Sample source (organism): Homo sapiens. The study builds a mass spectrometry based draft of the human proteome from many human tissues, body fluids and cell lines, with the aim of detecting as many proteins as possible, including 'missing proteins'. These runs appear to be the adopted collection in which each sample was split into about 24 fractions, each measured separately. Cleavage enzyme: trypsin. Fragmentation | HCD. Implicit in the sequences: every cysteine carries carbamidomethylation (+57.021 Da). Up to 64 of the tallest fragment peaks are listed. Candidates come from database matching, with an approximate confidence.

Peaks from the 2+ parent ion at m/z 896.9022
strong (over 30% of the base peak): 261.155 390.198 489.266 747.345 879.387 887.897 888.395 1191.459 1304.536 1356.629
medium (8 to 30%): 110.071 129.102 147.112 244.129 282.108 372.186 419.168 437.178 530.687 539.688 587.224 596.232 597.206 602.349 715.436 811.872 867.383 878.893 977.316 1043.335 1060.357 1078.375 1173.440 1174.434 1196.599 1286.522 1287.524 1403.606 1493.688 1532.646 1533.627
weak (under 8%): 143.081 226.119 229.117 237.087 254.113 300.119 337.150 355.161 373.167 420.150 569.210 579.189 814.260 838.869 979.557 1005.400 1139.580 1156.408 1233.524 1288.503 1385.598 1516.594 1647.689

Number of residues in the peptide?
14 amino acid residues.

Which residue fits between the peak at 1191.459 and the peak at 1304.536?
The distance between the peaks is 113.077, which fits the residue mass of leucine or isoleucine (L/I), 113.084.

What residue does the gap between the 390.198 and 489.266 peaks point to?
The gap comes to 99.068. The residue that fits is valine (V), residue mass 99.068.

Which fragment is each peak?
y(1)+ +K 147.11; y(2)+ +N 261.16; y(3)+ +E 390.20; y(4)+ +V 489.27; y(5)+ +L 602.35; y(6)+ +L 715.44; y(9)+ +CYT 1139.58; y(10)+ +G 1196.60; y(11)+ +C 1356.63; y(12)+ +H 1493.69; y(12)++ 747.35; y(13)++ +E 811.87; b(2)+ +[Acetyl]-QE 300.12; b(3)+ +H 437.18; b(4)+ +C 597.21; b(6)+ +GC 814.26; b(7)+ +Y 977.32; b(8)+ +T 1078.38; b(8)++ 539.69; b(9)+ +L 1191.46; b(9)++ 596.23; b(10)+ +L 1304.54; b(11)+ +V 1403.61; b(12)+ +E 1532.65; y(1)-H2O+ 129.10; y(2)-NH3+ 244.13; y(3)-H2O+ 372.19; y(3)-NH3+ 373.17; b(2)-H2O+ 282.11; b(3)-H2O+ 419.17; b(3)-NH3+ 420.15; b(8)-H2O+ 1060.36; b(8)-H2O++ 530.69; b(9)-H2O+ 1173.44; b(9)-NH3+ 1174.43; b(9)-H2O++ 587.22; b(10)-H2O+ 1286.52; b(10)-NH3+ 1287.52; b(11)-H2O+ 1385.60; a(1)+ 143.08; a(4)+ 569.21; precursor-H2O++ 887.90; precursor-NH3++ 888.40; internal-VE 229.12; H immonium 110.07

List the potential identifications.
- [Acetyl]-QEHCGCYTLLVENK [99%]

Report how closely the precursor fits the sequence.
Referenced to the computed m/z of 896.9033, the error is -1.2 ppm.

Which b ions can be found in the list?
b2, b3, b4, b6, b7, b8, b9, b10, b11 and b12.

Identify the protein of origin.
Myosin light chain kinase, smooth muscle (MYLK, Q15746), residues 1302 to 1315.

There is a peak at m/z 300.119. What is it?
m/z 300.119, ion b(2)+, the first 2 residues (QE), charge 1+.